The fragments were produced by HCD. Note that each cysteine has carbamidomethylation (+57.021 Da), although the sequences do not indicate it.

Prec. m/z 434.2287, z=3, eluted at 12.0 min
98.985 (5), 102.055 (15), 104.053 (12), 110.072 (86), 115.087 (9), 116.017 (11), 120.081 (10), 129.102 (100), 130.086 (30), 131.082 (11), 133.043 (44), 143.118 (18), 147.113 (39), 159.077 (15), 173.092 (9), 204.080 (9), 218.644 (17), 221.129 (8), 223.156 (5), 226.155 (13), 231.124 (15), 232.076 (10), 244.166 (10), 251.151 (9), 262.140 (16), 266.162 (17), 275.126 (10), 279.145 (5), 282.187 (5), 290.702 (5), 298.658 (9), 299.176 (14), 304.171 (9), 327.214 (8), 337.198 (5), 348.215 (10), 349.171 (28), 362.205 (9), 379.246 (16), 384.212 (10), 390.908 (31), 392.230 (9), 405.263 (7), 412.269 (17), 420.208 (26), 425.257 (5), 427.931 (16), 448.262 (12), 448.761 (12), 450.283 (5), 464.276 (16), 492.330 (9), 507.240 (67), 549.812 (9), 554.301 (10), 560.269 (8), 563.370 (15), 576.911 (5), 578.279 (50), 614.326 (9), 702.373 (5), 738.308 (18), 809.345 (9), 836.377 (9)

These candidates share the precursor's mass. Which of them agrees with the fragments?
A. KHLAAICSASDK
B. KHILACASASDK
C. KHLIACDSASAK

B
Totals of matched b and y ions: 8 for A, 14 for B and 10 for C.

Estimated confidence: 99%
Fragment assignments: immonium H (110.072), y1-H2O (129.102), y1-NH3 (130.086), internal-AS-CO (131.082), immonium C(cam) (133.043), y1 (147.113), internal-AS (159.077), internal-AC-CO (204.080), internal-HI-CO (223.156), internal-AC (232.076), internal-HI (251.151), y2 (262.140), b2 (266.162), b5^2 (282.187), y3 (349.171), b6^2 (362.205), b3 (379.246), y4 (420.208), b4 (492.330), y5 (507.240), y6-H2O (560.269), b5 (563.370), y6 (578.279), y7 (738.308), y8 (809.345)